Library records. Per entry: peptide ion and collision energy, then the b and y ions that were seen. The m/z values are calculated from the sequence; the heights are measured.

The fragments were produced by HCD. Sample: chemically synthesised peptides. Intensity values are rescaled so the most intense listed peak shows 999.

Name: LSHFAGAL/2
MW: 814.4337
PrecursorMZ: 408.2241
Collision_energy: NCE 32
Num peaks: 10
132.102 999 y1
201.123 10 b2
203.139 140 y2
338.182 330 b3
485.251 130 b4
556.288 70 b5
613.309 360 b6
615.325 10 y6
684.346 220 b7
702.357 20 y7

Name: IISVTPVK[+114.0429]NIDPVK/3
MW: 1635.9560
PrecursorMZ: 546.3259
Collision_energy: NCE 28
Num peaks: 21
147.113 90 y1
227.175 280 b2
246.181 10 y2
314.207 40 b3
343.234 340 y3
458.261 70 y4
464.267 30 y7²⁺
513.801 30 y8²⁺
514.324 40 b5
533.816 20 b9²⁺
562.327 999 y9²⁺
571.345 40 y5
612.851 649 y10²⁺
662.385 20 y11²⁺
685.388 150 y6
705.901 440 y12²⁺
762.443 130 y13²⁺
927.526 110 y7
1026.594 40 y8
1123.647 410 y9
1224.695 100 y10

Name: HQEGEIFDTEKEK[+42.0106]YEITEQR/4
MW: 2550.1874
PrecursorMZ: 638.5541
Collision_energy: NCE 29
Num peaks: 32
175.119 70 y1
266.125 170 b2
267.138 70 y4²⁺
291.119 20 b5²⁺
303.178 230 y2
323.680 40 y5²⁺
370.193 10 y8³⁺
395.167 50 b3
432.220 210 y3
452.189 50 b4
533.268 999 y4
581.231 779 b5
646.352 579 y5
683.354 130 y10²⁺
694.315 909 b6
707.332 10 b17³⁺
722.323 60 b12²⁺
747.875 90 y11²⁺
775.394 280 y6
798.399 350 y12²⁺
807.376 330 b13²⁺
841.384 110 b7
855.913 579 y13²⁺
888.907 80 b14²⁺
929.447 280 y14²⁺
938.458 150 y7
953.429 160 b15²⁺
956.411 110 b8
1057.458 20 b9
1108.563 50 y8
1186.501 70 b10
1237.606 80 y9

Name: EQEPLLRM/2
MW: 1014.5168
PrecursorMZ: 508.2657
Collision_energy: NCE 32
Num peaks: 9
150.058 90 y1
258.108 120 b2
306.159 180 y2
315.194 200 y5²⁺
387.151 20 b3
419.243 200 y3
532.328 150 y4
629.380 999 y5
758.423 330 y6

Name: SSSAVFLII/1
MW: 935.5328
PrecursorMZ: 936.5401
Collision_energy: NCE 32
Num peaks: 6
175.071 116 b2
245.186 391 y2
333.140 999 b4
432.209 898 b5
579.277 680 b6
692.361 391 b7

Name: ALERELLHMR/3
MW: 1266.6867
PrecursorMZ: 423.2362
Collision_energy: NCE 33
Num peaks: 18
175.119 470 y1
185.128 90 b2
222.113 400 y3²⁺
278.655 60 y4²⁺
300.161 30 b5²⁺
306.159 460 y2
335.197 20 y5²⁺
443.218 799 y3
470.272 60 b4
477.769 230 y7²⁺
481.775 10 b8²⁺
542.290 999 y8²⁺
556.302 280 y4
598.832 879 y9²⁺
669.386 60 y5
712.399 360 b6
798.429 70 y6
825.483 180 b7

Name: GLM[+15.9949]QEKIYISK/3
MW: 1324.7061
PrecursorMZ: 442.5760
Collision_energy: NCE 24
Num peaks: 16
147.113 20 y1
171.113 90 b2
234.145 50 y2
255.650 10 y4²⁺
318.148 10 b3
347.229 40 y3
376.239 20 y6²⁺
440.761 10 y7²⁺
504.790 60 y8²⁺
510.292 100 y4
575.249 30 b5
578.308 999 y9²⁺
623.376 40 y5
703.344 20 b6
816.428 20 b7
880.514 10 y7

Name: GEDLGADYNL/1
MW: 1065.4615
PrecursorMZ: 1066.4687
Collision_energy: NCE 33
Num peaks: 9
187.071 310 b2
246.145 170 y2
302.098 999 b3
409.208 30 y3
415.182 140 b4
472.204 260 b5
543.241 100 b6
658.268 100 b7
821.331 60 b8

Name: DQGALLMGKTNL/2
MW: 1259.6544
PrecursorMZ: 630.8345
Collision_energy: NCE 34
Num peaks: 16
132.102 330 y1
244.093 729 b2
246.145 80 y2
301.114 999 b3
347.193 50 y3
372.151 519 b4
475.287 200 y4
485.235 150 b5
532.309 519 y5
565.287 40 b11²⁺
598.320 90 b6
663.349 509 y6
776.433 360 y7
889.518 180 y8
1015.524 60 b10
1017.576 140 y10

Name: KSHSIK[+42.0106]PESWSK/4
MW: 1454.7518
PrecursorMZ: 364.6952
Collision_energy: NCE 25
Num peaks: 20
147.113 180 y1
177.100 20 b3²⁺
216.134 100 b2
234.145 460 y2
241.810 100 b6³⁺
254.132 10 y4²⁺
277.158 50 b5²⁺
317.175 50 b8³⁺
346.186 40 b9³⁺
362.211 999 b6²⁺
367.179 50 y6²⁺
410.737 210 b7²⁺
420.224 310 y3
440.225 10 b4
475.259 80 b8²⁺
507.256 450 y4
518.775 30 b9²⁺
553.309 160 b5
636.299 40 y5
723.415 160 b6

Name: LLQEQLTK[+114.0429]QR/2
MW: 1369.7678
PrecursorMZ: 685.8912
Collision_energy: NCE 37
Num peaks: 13
175.119 300 y1
227.175 220 b2
303.178 200 y2
355.234 110 b3
484.277 50 b4
545.315 300 y3
629.349 110 y9²⁺
646.363 759 y4
759.447 649 y5
887.506 659 y6
1016.548 999 y7
1144.607 519 y8
1257.691 50 y9

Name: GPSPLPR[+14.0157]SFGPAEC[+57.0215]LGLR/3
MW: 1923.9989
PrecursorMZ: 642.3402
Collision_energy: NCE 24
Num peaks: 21
155.081 140 b2
242.114 230 b3
345.224 20 y3
452.250 40 b5
458.239 60 y8²⁺
458.309 10 y4
486.750 30 y9²⁺
554.301 10 b11²⁺
589.819 10 b12²⁺
618.339 30 y5
654.341 10 b13²⁺
737.385 400 y13²⁺
747.382 30 y6
793.927 90 y14²⁺
818.419 10 y7
842.454 999 y15²⁺
885.970 539 y16²⁺
915.472 20 y8
953.520 10 b9
972.493 10 y9
1010.542 20 b10

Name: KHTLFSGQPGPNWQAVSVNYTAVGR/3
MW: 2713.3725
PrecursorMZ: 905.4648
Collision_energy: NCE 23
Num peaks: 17
503.294 143 y5
632.836 143 y12²⁺
725.875 428 y13²⁺
771.415 143 b7
780.400 428 y7
789.894 571 b14²⁺
825.413 571 b15²⁺
874.947 856 b16²⁺
879.468 285 y8
899.473 999 b8
908.460 999 y17²⁺
918.463 143 b17²⁺
966.500 999 y9
1053.548 143 b10
1065.569 428 y10
1136.606 571 y11
1264.643 285 b12